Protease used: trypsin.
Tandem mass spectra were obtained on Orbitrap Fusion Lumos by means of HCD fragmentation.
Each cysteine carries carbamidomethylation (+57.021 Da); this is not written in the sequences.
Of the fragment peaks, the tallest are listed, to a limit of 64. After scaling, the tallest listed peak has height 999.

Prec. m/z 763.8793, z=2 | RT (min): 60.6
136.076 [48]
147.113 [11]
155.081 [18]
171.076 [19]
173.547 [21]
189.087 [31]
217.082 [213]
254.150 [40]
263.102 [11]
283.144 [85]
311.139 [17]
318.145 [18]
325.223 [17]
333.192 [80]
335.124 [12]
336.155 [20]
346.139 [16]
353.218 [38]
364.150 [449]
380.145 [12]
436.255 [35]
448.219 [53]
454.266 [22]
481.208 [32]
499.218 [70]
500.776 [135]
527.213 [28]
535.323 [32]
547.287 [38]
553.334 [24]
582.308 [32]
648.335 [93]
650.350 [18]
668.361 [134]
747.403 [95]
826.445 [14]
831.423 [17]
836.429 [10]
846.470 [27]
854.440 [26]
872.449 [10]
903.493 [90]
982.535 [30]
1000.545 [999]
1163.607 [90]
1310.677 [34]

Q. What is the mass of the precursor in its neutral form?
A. 1525.744 Da; that is (m/z − 1.00728) times 2.

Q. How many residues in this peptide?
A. 13 amino acid residues.

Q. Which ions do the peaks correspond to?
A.
ion	m/z
y(1) +K	147.113
y(2) +W	333.192
y(3) +D	448.219
y(4) +V	547.287
y(5) +T	648.335
y(6) +V	747.403
y(7) +V	846.470
y(8) +G	903.493
y(9) +P	1000.545
y(9)^2+	500.776
y(10) +Y	1163.607
y(10)^2+	582.308
y(11) +F	1310.677
b(2) +TD	217.082
b(3) +F	364.150
b(4) +Y	527.213
y(9)-H2O	982.535
b(3)-H2O	346.139
a(2)	189.087
a(3)	336.155
a(4)	499.218
internal PG	155.081
internal PGV	254.150
internal DF	263.102
internal FY-CO	283.144
internal FY	311.139
internal YPG	318.145
internal PGVV	353.218
internal PGVVT	454.266
internal PGVVTV	553.334
Y immonium	136.076

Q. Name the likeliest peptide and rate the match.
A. TDFYPGVVTVDWK
Match probability: 99%

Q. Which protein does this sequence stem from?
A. Ig lambda-1 chain C region (P01843), residues 30 to 42 (not unique: other genes encoding it, 4).